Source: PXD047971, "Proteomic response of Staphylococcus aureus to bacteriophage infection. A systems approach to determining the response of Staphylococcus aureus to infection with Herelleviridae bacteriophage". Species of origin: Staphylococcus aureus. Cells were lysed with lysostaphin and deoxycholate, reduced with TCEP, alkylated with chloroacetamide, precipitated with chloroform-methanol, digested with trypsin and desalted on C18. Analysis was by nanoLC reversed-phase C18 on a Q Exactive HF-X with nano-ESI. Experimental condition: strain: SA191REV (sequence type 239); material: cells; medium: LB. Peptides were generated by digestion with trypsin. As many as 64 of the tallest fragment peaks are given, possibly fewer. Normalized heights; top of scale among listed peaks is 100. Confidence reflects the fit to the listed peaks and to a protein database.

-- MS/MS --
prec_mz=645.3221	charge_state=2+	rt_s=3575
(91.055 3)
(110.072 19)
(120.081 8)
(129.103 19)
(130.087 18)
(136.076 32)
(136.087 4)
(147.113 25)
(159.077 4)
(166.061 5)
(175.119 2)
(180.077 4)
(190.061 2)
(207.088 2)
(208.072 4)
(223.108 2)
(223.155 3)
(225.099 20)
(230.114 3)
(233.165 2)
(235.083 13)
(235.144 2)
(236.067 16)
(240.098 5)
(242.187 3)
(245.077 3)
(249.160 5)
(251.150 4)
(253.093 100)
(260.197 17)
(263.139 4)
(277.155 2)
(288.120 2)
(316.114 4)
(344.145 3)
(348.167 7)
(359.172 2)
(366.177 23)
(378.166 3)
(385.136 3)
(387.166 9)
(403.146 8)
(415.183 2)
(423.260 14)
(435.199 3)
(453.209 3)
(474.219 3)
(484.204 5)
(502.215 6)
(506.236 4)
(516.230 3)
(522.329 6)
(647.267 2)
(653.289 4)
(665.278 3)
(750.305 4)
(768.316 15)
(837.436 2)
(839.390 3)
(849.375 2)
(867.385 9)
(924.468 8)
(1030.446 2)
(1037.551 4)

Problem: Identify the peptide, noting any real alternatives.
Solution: DHLSAEDVYLK
ID confidence: confident

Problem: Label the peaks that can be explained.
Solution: immonium H 110.072, y(1)-H2O 129.103, y(1)-NH3 130.087, immonium Y 136.076, y(1) 147.113, int SA 159.077, int HL-CO 223.155, a(2) 225.099, b(2)-H2O 235.083, int VY-CO 235.144, y(2)-H2O 242.187, int ED 245.077, int YL-CO 249.160, int HL 251.150, b(2) 253.093, y(2) 260.197, int VY 263.139, int YL 277.155, int SAE 288.120, int AED 316.114, int EDV 344.145, b(3)-H2O 348.167, b(3) 366.177, int DVY 378.166, int SAED 403.146, int AEDV 415.183, y(3) 423.260, b(4)-H2O 435.199, b(4) 453.209, b(5)-H2O 506.236, y(4) 522.329, b(6) 653.289, b(7)-H2O 750.305, b(7) 768.316, y(7) 837.436, a(8) 839.390, b(8)-H2O 849.375, b(8) 867.385, y(8) 924.468, b(9) 1030.446, y(9) 1037.551

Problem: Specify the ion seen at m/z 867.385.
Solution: The peak at m/z 867.385 is the ion b(8), which here means the first 8 residues (DHLSAEDV), charge 1+.